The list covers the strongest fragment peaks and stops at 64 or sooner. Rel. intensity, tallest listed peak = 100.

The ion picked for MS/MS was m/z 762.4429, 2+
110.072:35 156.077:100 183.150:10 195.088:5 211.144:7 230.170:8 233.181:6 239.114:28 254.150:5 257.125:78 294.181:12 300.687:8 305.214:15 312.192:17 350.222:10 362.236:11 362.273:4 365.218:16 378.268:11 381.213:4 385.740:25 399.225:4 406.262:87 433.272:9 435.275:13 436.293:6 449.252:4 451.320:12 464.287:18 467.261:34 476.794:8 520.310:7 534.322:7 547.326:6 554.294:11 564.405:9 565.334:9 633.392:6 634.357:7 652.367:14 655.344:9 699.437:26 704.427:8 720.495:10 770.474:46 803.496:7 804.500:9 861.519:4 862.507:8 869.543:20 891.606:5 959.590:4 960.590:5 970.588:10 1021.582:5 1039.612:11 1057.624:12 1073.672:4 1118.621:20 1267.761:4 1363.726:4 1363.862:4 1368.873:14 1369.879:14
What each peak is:
| m/z | ion |
|---|---|
| 156.077 | y(1) +H |
| 257.125 | y(2) +T |
| 467.261 | y(4) +PI |
| 554.294 | y(5) +S |
| 655.344 | y(6) +T |
| 1118.621 | y(11) |
| 406.262 | b(1) +(+304.21)-T |
| 699.437 | b(4) +PPV |
| 770.474 | b(5) +A |
| 869.543 | b(6) +V |
| 970.588 | b(7) +T |
| 1057.624 | b(8) +S |
| 1267.761 | b(10) +PI |
| 239.114 | y(2)-H2O |
| 449.252 | y(4)-H2O |
| 1039.612 | b(8)-H2O |
| 378.268 | a(1) |
| 183.150 | int PI-CO |
| 211.144 | int PI |
| 294.181 | int PPV |
| 312.192 | int PIT |
| 365.218 | int PPVA |
| 399.225 | int TSPI |
| 464.287 | int PPVAV |
| 565.334 | int PPVAVT |
| 110.072 | imm H |
| 305.214 | tag ion |
First choice: (+304.21)-TPPVAVTSPITH (almost certain)
Mods: a TMTpro tag on the N-terminus
Cleavages seen: 8 of 11
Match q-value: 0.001
Protein match: Neuron navigator 1 (NAV1, Q8NEY1)
Protein positions: 534-545
Taxon: Homo sapiens
Observed mass: 1522.871 Da
Order not shown by the fragments: P2-V4, P9-I10

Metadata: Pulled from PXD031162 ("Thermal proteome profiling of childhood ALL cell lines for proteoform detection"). Biological source: Homo sapiens. The sample: material: cells; health: childhood B cell precursor acute lymphoblastic leukemia; extract: soluble protein after heat treatment; fraction: 55. The protease here was trypsin. Mass spectrometer Q Exactive HF, fragmentation HCD.